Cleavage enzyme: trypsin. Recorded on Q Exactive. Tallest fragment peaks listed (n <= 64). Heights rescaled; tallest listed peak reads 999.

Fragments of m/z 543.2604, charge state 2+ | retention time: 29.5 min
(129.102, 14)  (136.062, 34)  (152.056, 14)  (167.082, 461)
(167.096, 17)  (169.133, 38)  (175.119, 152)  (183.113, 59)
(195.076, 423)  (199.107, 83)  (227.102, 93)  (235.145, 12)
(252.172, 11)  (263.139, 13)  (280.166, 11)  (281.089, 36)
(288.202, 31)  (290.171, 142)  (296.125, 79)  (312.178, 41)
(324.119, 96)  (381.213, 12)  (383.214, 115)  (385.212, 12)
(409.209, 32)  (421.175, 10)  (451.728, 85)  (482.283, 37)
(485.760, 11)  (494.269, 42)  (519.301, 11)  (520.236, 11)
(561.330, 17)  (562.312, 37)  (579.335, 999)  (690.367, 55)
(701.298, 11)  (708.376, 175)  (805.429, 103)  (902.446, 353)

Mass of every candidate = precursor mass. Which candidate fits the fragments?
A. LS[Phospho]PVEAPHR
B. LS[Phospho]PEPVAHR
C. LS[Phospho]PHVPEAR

B, peptide LS[Phospho]PEPVAHR. For the b and y ions, the match counts are 5 for A, 9 for B and 4 for C.

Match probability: 0.99
Peak assignments: 175.119 (y(1)), 183.113 (b(2)-98), 199.107 (int. PE-28), 227.102 (int. PE), 280.166 (b(3)-98), 281.089 (b(2)), 290.171 (y(5)^2), 312.178 (y(2)), 383.214 (y(3)), 409.209 (b(4)-98), 482.283 (y(4)), 494.269 (p-98^2), 562.312 (y(5)-17), 579.335 (y(5)), 690.367 (y(6)-18), 708.376 (y(6)), 805.429 (y(7))